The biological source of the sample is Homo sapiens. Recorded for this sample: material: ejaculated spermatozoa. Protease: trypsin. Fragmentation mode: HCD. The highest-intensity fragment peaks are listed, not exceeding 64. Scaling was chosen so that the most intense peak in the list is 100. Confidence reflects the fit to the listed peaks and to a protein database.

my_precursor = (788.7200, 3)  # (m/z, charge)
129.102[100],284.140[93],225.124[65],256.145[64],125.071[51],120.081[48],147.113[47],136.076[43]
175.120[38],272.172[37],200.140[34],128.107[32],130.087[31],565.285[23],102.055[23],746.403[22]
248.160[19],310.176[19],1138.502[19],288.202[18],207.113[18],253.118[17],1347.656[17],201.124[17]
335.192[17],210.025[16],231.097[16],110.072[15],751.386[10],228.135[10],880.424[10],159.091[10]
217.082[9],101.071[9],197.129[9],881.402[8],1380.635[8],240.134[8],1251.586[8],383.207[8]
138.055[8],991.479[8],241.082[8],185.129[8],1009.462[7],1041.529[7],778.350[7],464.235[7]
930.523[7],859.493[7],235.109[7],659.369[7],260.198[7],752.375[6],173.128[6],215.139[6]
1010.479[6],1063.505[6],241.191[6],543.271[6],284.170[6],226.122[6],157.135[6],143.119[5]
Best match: PWVSLGSEKEIEEESVTESTK (99%)
PTMs: none; Formula: C102H162N24O40; Monoisotopic mass: 2363.1380 Da; Bonds covered: 13 of 20; Organism: Homo sapiens; Measured neutral mass: 2363.138 Da; Residues the ladder does not order: P1-W2, S4-K9, S15-V16
Fragment assignments: Imm-E 102.055, y1-18 129.102, y1-17 130.087, y1 147.113, Imm-W 159.091, y2 248.160, a2 256.145, b2 284.140, y3 335.192, b3 383.207, y4 464.235, y5 565.285, y7 751.386, y8 880.424, y18^2+ 991.479, y9 1009.462, y10 1138.502, y11 1251.586, y12 1380.635